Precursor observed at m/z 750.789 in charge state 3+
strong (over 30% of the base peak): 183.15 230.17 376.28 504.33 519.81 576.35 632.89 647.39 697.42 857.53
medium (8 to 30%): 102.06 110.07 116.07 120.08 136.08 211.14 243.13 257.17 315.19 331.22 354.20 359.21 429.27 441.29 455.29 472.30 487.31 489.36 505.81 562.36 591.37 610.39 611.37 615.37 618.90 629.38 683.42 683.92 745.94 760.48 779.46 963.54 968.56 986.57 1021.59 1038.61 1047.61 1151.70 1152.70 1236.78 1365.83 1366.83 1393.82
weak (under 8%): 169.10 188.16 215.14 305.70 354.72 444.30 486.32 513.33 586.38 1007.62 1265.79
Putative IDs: {"[TMT6plex]-EIRPALELLEPIE[Methyl]QK[TMT6plex]": 0.90}
Modifications: a TMT 6/10/11-plex tag on the N-terminus, methylation on E13 and a TMT 6/10/11-plex tag on K15
Chemical formula: C97[13C]8H178N22[15N]2O29
Explained intensity: 80%
Cleavages seen: 11 of 14
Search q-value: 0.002
Order not fixed by the main ion series: R3-L6
Fragment assignments: E immonium 102.06, internal-PA 169.10, internal-PI-CO 183.15, internal-PI 211.14, internal-LE-CO 215.14, cleaved tag 230.17, internal-LE 243.13, b3-H2O^2 305.70, y3-H2O^2 315.19, a1 331.22, internal-PIE[Methyl] 354.20, b4-NH3^2 354.72, b1 359.21, y1 376.28, y5^2 429.27, a2 444.30, b6^2 455.29, b2 472.30, y2-H2O 486.32, y2-NH3 487.31, y2 504.33, b7^2 519.81, b8^2 576.35, b3-H2O 610.39, b3-NH3 611.37, y3-H2O 629.38, b9^2 632.89, y3 647.39, b10^2 697.42, b11^2 745.94, y4 760.48, b5-NH3 779.46, y5 857.53, y6-H2O 968.56, y6 986.57, b7-NH3 1021.59, b7 1038.61, b8 1151.70, b8 13C 1152.70, a10 1365.83, a10 13C 1366.83, b10 1393.82

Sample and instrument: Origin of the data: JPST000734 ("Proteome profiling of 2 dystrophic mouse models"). Organism(s): Mus musculus. Experimental condition: strain: C57BL/6 background; material: tibialis anterior muscle; health: mixed: healthy and Duchenne muscular dystrophy models; multiplexed genotypes: wild type, mdx, mdx52 (3 mice each); fraction: IEF fraction 66. Enzymatic digestion was performed using trypsin. For these measurements the instrument was Q Exactive and fragmentation was done by HCD.